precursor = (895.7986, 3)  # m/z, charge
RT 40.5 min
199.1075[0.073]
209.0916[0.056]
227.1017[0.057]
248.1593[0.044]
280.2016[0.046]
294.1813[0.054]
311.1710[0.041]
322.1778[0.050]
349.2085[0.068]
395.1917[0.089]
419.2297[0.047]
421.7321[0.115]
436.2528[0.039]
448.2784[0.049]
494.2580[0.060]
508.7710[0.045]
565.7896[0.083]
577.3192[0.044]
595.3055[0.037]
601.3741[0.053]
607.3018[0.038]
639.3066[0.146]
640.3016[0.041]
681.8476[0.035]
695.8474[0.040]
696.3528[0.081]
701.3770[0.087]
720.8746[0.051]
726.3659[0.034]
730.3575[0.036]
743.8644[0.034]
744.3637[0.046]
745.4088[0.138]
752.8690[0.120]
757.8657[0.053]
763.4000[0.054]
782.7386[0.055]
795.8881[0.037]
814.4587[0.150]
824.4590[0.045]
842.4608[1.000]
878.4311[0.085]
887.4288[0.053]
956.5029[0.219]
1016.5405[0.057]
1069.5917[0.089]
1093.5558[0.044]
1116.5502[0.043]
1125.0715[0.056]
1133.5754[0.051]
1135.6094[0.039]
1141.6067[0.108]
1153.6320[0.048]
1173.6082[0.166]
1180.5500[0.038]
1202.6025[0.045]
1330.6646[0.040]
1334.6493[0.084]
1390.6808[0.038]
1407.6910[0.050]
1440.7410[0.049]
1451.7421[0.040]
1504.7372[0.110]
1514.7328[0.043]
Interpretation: EPLPPIQQHIW[Oxidation]NM[Oxidation]LNPPAEVTTK
Match probability: 90%
Other candidates: none close
Modified residues: oxidation on W11 and oxidation on M13; Theoretical neutral mass: 2684.3632 Da; Precursor mass error: +4.0 ppm; Backbone bonds with an ion: 13 of 22; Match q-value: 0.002; From protein: X-ray repair cross-complementing protein 5 (XRCC5, P13010); Residues: 503-525; Protein's organism: Homo sapiens; Neutral mass: 2684.374 Da
Labelled peaks: a2 at 199.1075 | b2-H2O at 209.0916 | b2 at 227.1017 | y2 at 248.1593 | b3-H2O at 322.1778 | y3 at 349.2085 | internal PPAE at 395.1917 | b4-H2O at 419.2297 | y8++ at 421.7321 | internal PPIQ at 436.2528 | y4 at 448.2784 | internal PPAEV at 494.2580 | y5 at 577.3192 | internal PPAEVT at 595.3055 | internal PPIQQH at 701.3770 | b12-H2O++ at 726.3659 | y7 at 745.4088 | y13-H2O++ at 757.8657 | y20+++ at 782.7386 | y8-H2O at 824.4590 | y8 at 842.4608 | y9 at 956.5029 | y10 at 1069.5917 | y19-NH3++ at 1116.5502 | y19++ at 1125.0715 | b10-H2O at 1135.6094 | b10 at 1153.6320 | y20++ at 1173.6082 | y12 at 1330.6646 | b12-H2O at 1451.7421 | y13-H2O at 1514.7328

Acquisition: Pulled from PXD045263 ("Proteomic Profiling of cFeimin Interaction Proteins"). The biological source of the sample is Homo sapiens. Conditions of this sample: strain: HSkMC; material: skeletal muscle cells; genotype: overexpression of Flag-tagged cFeimin; treatment: adenoviral infection; bait Flag-cFeimin; time: 48 h differentiation; extract: anti-Flag (DYKDDDK) agarose pull-down; fraction: gel region 75-150 kDa. Peptides were produced with trypsin as the protease. Acquisition: HCD on Orbitrap Fusion.